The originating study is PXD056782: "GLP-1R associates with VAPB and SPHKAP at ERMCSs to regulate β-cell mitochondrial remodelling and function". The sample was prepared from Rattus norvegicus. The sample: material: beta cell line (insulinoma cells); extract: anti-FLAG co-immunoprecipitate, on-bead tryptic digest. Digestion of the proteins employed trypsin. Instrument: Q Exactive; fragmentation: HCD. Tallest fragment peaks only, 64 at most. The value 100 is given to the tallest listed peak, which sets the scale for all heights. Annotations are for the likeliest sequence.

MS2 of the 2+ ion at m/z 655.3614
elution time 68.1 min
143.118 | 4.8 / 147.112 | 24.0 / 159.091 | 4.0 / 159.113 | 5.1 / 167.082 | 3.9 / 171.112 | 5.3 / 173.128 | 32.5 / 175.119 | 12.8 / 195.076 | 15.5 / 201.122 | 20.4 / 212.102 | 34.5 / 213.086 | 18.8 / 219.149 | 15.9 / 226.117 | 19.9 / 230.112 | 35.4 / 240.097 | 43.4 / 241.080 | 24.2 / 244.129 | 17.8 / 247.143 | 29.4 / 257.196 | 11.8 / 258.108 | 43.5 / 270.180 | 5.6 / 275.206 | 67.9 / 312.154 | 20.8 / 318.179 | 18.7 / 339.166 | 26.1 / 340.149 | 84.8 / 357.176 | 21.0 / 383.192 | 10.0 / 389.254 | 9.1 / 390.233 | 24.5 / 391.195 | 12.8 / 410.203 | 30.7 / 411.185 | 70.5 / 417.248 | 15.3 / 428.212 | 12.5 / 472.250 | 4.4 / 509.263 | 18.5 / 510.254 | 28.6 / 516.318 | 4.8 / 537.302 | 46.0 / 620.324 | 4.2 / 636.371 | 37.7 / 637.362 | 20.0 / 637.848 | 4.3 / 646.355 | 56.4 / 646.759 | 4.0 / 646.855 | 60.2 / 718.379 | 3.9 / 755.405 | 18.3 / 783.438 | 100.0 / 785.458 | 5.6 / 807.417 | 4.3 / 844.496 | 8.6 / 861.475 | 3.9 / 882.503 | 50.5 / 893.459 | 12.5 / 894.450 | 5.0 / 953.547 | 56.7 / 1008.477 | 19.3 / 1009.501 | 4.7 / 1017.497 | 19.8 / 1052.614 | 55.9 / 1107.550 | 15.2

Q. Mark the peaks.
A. internal VA-CO at 143.12; y1 at 147.11; internal VA at 171.11; internal VF-CO at 219.15; a2 at 230.11; b2-H2O at 240.10; b2-NH3 at 241.08; internal DK at 244.13; internal VF at 247.14; y2-H2O at 257.20; b2 at 258.11; internal VAV at 270.18; y2 at 275.21; internal AVF at 318.18; b3-H2O at 339.17; b3-NH3 at 340.15; b3 at 357.18; y3 at 390.23; internal FDK at 391.20; b4-H2O at 410.20; b4-NH3 at 411.19; internal VAVF at 417.25; b4 at 428.21; b5-NH3 at 510.25; y4 at 537.30; y5 at 636.37; p-H2O²⁺ at 646.36; p-H2O²⁺ iso1 at 646.86; b7-H2O at 755.41; y6 at 783.44; y7 at 882.50; y8 at 953.55; b9-H2O at 1017.50; y9 at 1052.61

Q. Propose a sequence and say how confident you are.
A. QEVAVFVFDKK (prob. 99%)

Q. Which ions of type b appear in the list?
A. b2, b3 and b4.